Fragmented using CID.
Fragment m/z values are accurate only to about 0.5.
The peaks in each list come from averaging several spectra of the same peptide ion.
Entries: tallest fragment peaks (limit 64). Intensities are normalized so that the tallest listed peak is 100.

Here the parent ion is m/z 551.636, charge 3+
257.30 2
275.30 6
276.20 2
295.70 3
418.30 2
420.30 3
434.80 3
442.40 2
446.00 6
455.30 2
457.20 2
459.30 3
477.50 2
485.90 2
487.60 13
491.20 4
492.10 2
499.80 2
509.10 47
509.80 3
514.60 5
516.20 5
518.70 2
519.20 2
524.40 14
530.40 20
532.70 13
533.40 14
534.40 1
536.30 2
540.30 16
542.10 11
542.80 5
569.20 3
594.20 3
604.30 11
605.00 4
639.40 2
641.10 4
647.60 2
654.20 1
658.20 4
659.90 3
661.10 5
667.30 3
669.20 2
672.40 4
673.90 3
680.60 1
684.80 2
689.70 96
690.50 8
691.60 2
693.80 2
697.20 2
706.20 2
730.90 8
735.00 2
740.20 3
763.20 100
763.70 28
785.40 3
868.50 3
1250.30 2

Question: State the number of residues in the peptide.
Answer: Residue count: 15.

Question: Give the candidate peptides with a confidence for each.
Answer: GAM[Oxidation]GILLLYDVTDKK
How sure: 99%

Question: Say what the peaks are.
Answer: 763.20 = y13^2, 689.70 = y12^2 or b13^2, 509.10 = y13^3, 532.70 = b10^2 or y14^3, 604.30 = y10^2, 446.00 = b5, 275.30 = y2, 661.10 = y11^2, 672.40 = b7, 295.70 = y5^2, 868.50 = y7, 434.80 = y7^2, 785.40 = b8

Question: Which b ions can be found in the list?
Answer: b5, b7 and b8.

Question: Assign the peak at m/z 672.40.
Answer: The ion b7 accounts for m/z 672.40: the first 7 residues (GAMGILL), charge 1+.

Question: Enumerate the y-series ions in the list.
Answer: y2, y5, y7, y10, y11 and y13.